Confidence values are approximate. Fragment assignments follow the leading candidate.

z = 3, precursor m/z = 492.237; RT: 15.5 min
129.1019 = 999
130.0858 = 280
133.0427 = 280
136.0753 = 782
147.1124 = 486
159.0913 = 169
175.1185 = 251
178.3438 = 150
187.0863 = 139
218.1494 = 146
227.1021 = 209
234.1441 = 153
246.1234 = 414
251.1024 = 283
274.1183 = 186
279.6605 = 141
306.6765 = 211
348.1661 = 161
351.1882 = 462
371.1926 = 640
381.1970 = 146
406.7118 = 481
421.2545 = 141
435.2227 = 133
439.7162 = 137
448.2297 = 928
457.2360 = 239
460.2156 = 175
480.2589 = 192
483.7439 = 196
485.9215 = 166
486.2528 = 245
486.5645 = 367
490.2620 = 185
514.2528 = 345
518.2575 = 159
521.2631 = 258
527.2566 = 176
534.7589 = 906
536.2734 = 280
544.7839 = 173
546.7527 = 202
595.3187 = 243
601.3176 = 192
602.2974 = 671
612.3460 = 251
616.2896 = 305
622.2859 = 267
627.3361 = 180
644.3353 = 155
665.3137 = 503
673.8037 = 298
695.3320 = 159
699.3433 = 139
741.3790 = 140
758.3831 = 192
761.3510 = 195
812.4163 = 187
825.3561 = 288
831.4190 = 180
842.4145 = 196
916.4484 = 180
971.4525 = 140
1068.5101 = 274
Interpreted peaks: 147.1124 is y1; 842.4145 is y6; 971.4525 is y7; 1068.5101 is y8; 534.7589 is y8++; 616.2896 is y9++; 673.8037 is y10++; 129.1019 is y1-H2O; 130.0858 is y1-NH3; 227.1021 is b2-NH3; 486.5645 is p-NH3+++; 136.0753 is imm. Y
Hits: {"KDYPENFRYDK": "near certain, 99%"}
Modifications: none | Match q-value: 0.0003 | Precursor neutral mass: 1473.689 Da

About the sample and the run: The sample material stems from Arabidopsis thaliana. Sample conditions: material: whole seedlings; time: 11 days old. Proteolytic enzyme: trypsin. The instrument was Orbitrap Fusion Lumos, and the fragmentation method was HCD.